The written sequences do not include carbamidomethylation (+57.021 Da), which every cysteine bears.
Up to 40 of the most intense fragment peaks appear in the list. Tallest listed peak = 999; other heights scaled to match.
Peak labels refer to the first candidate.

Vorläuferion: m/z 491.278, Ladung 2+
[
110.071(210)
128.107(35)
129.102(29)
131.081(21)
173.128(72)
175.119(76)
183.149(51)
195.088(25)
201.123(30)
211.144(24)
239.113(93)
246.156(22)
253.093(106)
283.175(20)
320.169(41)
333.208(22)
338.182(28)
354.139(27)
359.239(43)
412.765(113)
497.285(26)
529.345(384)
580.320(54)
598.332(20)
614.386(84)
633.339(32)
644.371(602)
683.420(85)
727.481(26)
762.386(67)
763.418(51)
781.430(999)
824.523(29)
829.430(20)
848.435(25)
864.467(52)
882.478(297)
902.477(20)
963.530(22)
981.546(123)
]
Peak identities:
imm. H: 110.071
a2: 173.128
y1: 175.119
b2: 201.123
TH internal: 239.113
y2: 246.156
HD internal: 253.093
b3-H2O: 320.169
b3: 338.182
THD internal: 354.139
y3: 359.239
y5: 529.345
y6: 644.371
y7-H2O: 763.418
y7: 781.430
y8-H2O: 864.467
y8: 882.478
prec: 981.546
Peptide matches: {"VTHDGILAR": "99%"}
Modified residues: none
Intensity explained: 79%
Bond coverage: 7 of 8
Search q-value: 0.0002
Neutral mass: 980.541 Da

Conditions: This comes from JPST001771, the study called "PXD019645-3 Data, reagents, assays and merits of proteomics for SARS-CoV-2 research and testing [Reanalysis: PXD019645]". Recorded for this sample: material: cells. Enzymatic digestion was performed using trypsin. Measured on Orbitrap Fusion Lumos.